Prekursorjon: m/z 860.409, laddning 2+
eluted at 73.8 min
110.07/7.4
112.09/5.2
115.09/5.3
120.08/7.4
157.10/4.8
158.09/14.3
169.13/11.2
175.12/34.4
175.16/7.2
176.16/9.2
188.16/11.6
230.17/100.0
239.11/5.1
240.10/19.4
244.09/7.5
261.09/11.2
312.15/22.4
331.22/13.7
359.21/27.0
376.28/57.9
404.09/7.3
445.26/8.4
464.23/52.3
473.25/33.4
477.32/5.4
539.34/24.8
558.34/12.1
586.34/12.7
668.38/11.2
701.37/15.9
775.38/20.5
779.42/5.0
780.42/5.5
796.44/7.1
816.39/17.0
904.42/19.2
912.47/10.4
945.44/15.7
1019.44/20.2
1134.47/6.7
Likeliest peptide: [TMT6plex]-ENIN[Deamidated]DEPVDMSAR
Certainty: 0.99
Intensity explained: 65%
Bonds covered: 8 of 12
Source protein: Transcriptional repressor p66-beta (GATAD2B, Q8WXI9)
Residues: 98-110
Precursor neutral mass: 1718.803 Da
Ions assigned:
230.17,cleaved tag
464.23,y4
175.12,y1
473.25,b2
359.21,b1
312.15,int PVD
775.38,y7
1019.44,y9
904.42,y8
816.39,b5
701.37,b4
945.44,b6
158.09,y1-NH3
331.22,a1
586.34,b3
558.34,a3
445.26,a2
1134.47,y10
112.09,Imm-R-NH3

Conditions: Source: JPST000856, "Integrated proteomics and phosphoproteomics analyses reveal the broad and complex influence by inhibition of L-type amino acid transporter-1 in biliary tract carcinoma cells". Sample origin: Homo sapiens. Sample conditions: strain: KKU-213; material: biliary tract cancer cells; extract: whole proteome. Enzymatic digestion was performed using trypsin. What were the spectra measured on? Q Exactive.